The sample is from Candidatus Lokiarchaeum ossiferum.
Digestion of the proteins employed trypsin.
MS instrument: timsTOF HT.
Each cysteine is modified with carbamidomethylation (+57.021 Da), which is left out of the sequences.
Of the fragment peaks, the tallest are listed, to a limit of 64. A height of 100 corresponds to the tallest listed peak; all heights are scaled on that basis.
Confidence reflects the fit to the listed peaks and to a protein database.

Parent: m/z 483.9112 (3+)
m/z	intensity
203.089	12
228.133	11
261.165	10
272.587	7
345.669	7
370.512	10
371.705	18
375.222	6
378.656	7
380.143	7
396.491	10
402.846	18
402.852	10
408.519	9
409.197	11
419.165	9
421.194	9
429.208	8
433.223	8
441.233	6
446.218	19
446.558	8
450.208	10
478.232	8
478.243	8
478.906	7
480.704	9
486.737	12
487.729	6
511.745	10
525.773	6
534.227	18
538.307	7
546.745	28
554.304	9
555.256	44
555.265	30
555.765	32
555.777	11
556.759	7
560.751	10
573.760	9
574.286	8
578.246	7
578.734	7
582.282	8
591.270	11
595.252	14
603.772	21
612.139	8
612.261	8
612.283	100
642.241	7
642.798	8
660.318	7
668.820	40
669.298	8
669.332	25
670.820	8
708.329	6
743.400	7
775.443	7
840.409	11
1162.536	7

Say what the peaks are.
345.67 is b_6-18^2+, 370.51 is y_8^3+, 371.71 is y_5^2+, 380.14 is int(DYT), 446.22 is y_10^3+, 478.23 is p-17^3+, 486.74 is y_7^2+, 546.75 is y_8-17^2+, 555.26 is y_8^2+, 603.77 is y_9-17^2+, 612.28 is y_9^2+, 660.32 is y_10-17^2+, 668.82 is y_10^2+, 708.33 is b_6, 840.41 is y_6-17

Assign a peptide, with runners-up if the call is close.
LLNHDDYTFRR - very high, 99%